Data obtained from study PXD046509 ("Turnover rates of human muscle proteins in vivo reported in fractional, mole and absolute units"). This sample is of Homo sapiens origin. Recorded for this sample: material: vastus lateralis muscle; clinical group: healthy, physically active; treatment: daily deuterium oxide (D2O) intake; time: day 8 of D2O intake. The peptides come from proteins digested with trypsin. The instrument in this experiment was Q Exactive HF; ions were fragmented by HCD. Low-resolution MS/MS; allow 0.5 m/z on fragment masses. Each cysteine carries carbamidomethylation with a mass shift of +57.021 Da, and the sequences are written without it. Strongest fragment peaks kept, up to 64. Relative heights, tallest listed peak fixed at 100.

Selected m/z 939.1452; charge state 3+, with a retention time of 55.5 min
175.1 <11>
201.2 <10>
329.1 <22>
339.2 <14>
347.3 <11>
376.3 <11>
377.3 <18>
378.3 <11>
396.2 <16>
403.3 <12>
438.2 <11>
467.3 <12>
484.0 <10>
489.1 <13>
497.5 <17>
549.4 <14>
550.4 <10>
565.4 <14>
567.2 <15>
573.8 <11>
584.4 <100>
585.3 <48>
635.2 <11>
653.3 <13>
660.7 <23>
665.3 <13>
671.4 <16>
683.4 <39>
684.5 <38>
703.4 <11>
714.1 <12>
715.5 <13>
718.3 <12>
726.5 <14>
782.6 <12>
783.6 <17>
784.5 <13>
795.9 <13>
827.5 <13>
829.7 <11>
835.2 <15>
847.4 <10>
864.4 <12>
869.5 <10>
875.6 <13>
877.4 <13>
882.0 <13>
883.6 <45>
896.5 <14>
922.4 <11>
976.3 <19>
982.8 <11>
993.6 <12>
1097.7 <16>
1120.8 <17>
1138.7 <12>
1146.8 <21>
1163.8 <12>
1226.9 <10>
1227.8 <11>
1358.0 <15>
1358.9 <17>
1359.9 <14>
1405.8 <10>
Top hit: [Carbamyl]-HGLSEPSEITSPIQAQDVTVVPSAPGR (70%) or other (30%)
Measured neutral mass: 2814.414 Da
Labelled peaks:
  175.1 y1+
  329.1 y3+
  376.3 b7++
  438.2 b4+
  497.5 b9++
  549.4 b5-H2O+ or y11++
  567.2 b5+
  584.4 y6+
  585.3 y6+ M+1
  683.4 y7+
  782.6 y8+
  795.9 b15++
  883.6 y9+
  982.8 y10+
  993.6 b9+
  1097.7 y11+